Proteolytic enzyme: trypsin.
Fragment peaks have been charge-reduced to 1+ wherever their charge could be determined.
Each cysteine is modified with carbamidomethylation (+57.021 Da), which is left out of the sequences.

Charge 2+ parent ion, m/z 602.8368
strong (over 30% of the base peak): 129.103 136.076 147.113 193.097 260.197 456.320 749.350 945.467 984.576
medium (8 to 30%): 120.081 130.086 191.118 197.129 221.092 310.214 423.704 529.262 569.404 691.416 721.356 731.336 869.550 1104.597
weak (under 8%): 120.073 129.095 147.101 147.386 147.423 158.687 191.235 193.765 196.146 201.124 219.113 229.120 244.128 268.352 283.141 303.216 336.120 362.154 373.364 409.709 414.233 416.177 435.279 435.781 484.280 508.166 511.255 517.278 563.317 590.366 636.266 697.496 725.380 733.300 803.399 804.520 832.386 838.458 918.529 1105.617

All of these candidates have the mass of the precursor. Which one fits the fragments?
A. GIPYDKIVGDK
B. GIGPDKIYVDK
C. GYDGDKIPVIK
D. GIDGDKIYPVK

C. Counting the matched b and y ions gives 1 for A, 1 for B, 15 for C and 1 for D.

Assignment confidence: 90%
Identified fragments: y1 147.113, y2 260.197, y4 456.320, y5 569.404, y6 697.496, y8 869.550, y8^2+ 435.279, y9 984.576, b2 221.092, b3 336.120, b5 508.166, b6 636.266, b7 749.350, b8^2+ 423.704, b9 945.467, y1-18 129.103, y1-17 130.086, y9-17^2+ 484.280, b7-18 731.336, a2 193.097, a7 721.356, internal PV 197.129, internal DK 244.128, internal IPV 310.214, internal GDKI 414.233, internal DGDK 416.177, imm. Y 136.076, y8^2+ iso1 435.781